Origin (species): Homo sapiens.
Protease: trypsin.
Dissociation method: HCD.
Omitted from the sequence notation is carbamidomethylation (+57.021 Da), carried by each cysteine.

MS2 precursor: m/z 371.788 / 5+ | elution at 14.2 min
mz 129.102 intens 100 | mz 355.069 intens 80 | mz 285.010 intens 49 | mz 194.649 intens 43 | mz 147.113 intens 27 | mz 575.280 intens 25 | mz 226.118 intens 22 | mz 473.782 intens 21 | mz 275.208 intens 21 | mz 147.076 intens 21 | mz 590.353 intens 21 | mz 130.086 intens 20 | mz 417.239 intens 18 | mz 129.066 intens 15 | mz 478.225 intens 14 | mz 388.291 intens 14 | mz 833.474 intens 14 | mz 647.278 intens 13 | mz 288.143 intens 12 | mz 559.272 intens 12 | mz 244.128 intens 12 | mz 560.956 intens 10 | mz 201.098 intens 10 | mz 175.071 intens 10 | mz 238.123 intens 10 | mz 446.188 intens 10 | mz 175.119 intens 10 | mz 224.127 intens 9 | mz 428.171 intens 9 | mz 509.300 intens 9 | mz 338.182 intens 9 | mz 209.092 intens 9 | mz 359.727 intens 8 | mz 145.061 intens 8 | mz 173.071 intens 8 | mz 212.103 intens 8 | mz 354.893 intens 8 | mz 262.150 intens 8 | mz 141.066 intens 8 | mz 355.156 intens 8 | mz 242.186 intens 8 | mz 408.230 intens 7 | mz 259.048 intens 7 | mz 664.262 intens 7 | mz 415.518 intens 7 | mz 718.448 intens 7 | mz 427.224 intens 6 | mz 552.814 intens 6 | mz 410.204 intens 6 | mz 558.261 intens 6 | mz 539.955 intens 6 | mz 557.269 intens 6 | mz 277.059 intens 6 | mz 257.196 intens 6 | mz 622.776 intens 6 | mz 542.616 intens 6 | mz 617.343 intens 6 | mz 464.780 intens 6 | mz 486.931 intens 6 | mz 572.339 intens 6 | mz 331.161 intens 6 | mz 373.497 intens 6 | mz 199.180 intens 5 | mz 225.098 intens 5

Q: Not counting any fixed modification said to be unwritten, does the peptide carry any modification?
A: Yes, this peptide carries oxidation on M4.

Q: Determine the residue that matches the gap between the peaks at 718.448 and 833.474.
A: The residue matching the gap of 115.026 is aspartate (D), residue mass 115.027.

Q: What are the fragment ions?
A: 129.102 [y1-H2O]; 130.086 [y1-NH3]; 147.076 [a2]; 147.113 [y1]; 175.071 [b2]; 194.649 [y3++]; 257.196 [y2-H2O]; 275.208 [y2]; 331.161 [int(DKS)]; 359.727 [y6++]; 388.291 [y3]; 408.230 [y7-H2O++]; 417.239 [y7++]; 446.188 [int(DKSD)]; 464.780 [y8-H2O++]; 473.782 [y8++]; 509.300 [y9++]; 552.814 [y10++]; 560.956 [y15+++]; 572.339 [y5-H2O]; 590.353 [y5]; 617.343 [y11++]; 718.448 [y6]; 833.474 [y7]

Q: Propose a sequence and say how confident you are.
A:
  SSGM[Oxidation]DKESALDKSDLKK [firm, 99%]

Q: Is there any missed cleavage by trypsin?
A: 3: after K6, K12 and K16.